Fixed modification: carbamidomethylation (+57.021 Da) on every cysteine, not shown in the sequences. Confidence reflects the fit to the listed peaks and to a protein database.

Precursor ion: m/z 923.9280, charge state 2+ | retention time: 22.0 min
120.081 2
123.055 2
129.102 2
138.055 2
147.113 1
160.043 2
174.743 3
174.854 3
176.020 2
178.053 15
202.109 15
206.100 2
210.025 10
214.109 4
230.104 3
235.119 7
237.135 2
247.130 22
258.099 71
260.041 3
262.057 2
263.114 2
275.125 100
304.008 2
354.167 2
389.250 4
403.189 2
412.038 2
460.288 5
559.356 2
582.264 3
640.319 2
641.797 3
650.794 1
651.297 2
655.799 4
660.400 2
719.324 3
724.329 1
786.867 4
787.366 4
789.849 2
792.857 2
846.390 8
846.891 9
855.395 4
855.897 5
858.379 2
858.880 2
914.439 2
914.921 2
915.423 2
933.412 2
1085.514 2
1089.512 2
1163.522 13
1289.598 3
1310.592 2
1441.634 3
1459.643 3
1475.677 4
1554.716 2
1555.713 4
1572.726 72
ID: HHPWAERPSSHDFMI
Est. probability: 99%
Chemical formula: C83H115N25O22S | Calculated mass: 1845.8369 Da | Share of listed intensity explained: 57% | Cleavages seen: 9 of 14 | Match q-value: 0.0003 | Organism: Homo sapiens
Assigned peaks: 933.412 = y8 | 1089.512 = y9 | 1289.598 = y11 | 1475.677 = y12 | 1572.726 = y13 | 786.867 = y13^2+ | 855.395 = y14^2+ | 275.125 = b2 | 914.439 = b7 | 719.324 = b12^2+ | 792.857 = b13^2+ | 858.379 = b14^2+ | 1554.716 = y13-H2O | 1555.713 = y13-NH3 | 846.390 = y14-H2O^2+ | 846.891 = y14-NH3^2+ | 354.167 = b3-H2O | 247.130 = a2 | 914.921 = parent-H2O^2+ | 235.119 = int HP | 640.319 = int PWAER | 120.081 = Imm-F | 787.366 = y13^2+ 13C | 855.897 = y14^2+ 13C | 858.880 = b14^2+ 13C | 915.423 = parent-H2O^2+ 13C

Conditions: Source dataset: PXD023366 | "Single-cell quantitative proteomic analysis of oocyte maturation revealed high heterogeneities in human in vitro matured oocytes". Sample source (organism): Homo sapiens. Experimental condition: material: oocyte (single cell); time: germinal vesicle stage; treatment: none (immature). The peptides come from proteins digested with trypsin. Note that the data were acquired on Q Exactive HF with HCD fragmentation.